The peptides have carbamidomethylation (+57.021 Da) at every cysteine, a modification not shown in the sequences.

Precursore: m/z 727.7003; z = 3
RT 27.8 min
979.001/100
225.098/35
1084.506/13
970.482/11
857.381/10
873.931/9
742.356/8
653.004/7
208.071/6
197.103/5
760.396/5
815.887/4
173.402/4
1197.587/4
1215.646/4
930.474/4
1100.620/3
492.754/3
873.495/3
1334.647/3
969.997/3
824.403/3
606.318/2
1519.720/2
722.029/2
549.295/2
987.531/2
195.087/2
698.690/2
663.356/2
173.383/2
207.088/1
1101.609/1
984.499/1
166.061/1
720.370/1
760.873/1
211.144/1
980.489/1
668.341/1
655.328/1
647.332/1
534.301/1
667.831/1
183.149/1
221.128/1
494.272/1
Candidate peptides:
1. SHPIVQGQHININ(+0.98)SFTMTR	0.99
PTMs: deamidation on N13
Elemental formula: C94H149N29O29S
Calculated monoisotopic mass: 2180.0797 Da
Precursor mass error: -0.3 ppm
Share of listed intensity explained: 81%
Cleavages seen: 13 of 18
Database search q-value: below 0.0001
Taxon: Ferrimicrobium acidiphilum
Measured neutral mass: 2180.079 Da
Order taken from the database: G7-Q8, F15-R19
Peak labels: 979.001 [y17++] | 225.098 [b2] | 1084.506 [y9] | 857.381 [y7] | 873.931 [y15++] | 742.356 [y6] | 653.004 [y17+++] | 197.103 [a2] | 815.887 [y14-NH3++] | 1197.587 [y10] | 930.474 [y16++] | 492.754 [b9++] | 1334.647 [y11] | 969.997 [y17-H2O++] | 824.403 [y14++] | 606.318 [b11++] | 1519.720 [y13] | 722.029 [parent-NH3+++] | 549.295 [b10++] | 698.690 [y18+++] | 207.088 [b2-H2O] | 984.499 [b9] | 720.370 [b13++] | 211.144 [int PI] | 655.328 [y5] | 534.301 [b5] | 667.831 [y11++] | 183.149 [int PI-CO]

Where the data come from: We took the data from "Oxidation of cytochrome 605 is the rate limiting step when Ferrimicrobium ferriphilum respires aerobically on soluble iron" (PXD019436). The sample under study is from Ferrimicrobium acidiphilum DSM 19497. Recorded for this sample: run type: fraction series; strain: DSM 19497; material: cells; fraction: basic reverse phase fraction 11. The enzyme used for digestion was trypsin. Tandem mass spectra were obtained on Orbitrap Fusion by means of HCD fragmentation.